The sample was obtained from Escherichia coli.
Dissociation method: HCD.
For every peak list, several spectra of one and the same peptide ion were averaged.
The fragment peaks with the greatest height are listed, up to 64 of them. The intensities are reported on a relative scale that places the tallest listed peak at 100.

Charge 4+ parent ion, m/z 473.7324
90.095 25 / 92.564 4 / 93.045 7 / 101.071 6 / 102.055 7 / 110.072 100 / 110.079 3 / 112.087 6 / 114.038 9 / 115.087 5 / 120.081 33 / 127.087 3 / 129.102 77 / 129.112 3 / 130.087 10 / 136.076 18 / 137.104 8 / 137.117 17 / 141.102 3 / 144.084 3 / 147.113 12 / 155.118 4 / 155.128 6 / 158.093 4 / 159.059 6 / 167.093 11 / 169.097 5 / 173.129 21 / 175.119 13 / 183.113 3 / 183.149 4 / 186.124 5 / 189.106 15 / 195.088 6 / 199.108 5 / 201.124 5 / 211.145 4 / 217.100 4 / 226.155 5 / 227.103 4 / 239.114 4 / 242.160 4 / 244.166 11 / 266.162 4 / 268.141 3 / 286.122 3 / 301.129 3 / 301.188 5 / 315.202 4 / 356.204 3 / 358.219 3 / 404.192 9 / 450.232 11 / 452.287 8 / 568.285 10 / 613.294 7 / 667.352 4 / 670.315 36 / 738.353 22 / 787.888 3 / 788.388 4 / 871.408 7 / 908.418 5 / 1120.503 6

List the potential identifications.
LCTVAQRPDTHGYSTSR
Conf.: 99%
Close rivals: none in contention

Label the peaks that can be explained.
101.07 (imm. Q), 110.07 (imm. H), 112.09 (imm. R-NH3), 129.11 (imm. R), 136.08 (imm. Y), 158.09 (y1-NH3), 175.12 (y1), 189.11 (a2), 217.10 (b2), 356.20 (int(AQR)), 404.19 (y7(2+)), 450.23 (y4), 613.29 (y5), 670.32 (y6), 738.35 (y13(2+)), 787.89 (y14(2+)), 788.39 (y14(2+)+i), 908.42 (y8), 1120.50 (y10)

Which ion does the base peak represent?
Assignment for m/z 110.072: imm. H, i.e. the immonium ion of histidine.

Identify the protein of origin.
Glutamate-pyruvate aminotransferase AlaC (alaC, P77434), residues 58 to 74.

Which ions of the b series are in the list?
b2.

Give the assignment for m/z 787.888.
m/z 787.888 corresponds to y14(2+), i.e. the last 14 residues (VAQRPDTHGYSTSR), charge 2+.